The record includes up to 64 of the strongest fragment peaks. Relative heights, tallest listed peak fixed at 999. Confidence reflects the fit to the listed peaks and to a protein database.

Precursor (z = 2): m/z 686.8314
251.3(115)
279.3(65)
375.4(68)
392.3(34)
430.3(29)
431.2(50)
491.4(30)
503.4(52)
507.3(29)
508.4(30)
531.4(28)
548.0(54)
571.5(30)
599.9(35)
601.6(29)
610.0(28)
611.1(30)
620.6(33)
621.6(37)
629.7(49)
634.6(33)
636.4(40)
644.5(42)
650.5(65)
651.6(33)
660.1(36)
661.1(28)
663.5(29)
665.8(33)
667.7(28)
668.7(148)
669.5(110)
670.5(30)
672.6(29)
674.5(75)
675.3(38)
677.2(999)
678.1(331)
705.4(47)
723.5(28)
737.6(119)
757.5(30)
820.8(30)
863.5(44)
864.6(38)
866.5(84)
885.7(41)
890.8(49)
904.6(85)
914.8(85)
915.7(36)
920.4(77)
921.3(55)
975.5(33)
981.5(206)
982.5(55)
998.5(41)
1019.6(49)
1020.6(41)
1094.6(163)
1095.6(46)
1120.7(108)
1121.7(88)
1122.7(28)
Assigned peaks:
- 981.5: y8 or b8-NH3
- 1094.6: y9
- 737.6: y6
- 251.3: a2
- 866.5: y7
- 375.4: y3
- 650.5: y5
- 279.3: b2
- 503.4: y4
- 705.4: b6-H2O
- 1095.6: y9 iso1
- 998.5: b8
- 636.4: b5
- 392.3: b3
- 651.6: y5 iso1
- 507.3: b4
- 723.5: b6
ID: MFIDESFQSLR
ID confidence: 99%
Mods: none; Mass error: -0.8 ppm; Explained intensity: 26%; Cleavages seen: 7 of 10; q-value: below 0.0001; Observed mass: 1371.648 Da

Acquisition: Organism: Magallana gigas. Conditions of this sample: material: gill mitochondria; extract: phosphoprotein-enriched mitochondrial proteins. Proteins were subjected to digestion with trypsin. Low-resolution MS/MS; allow 0.5 m/z on fragment masses.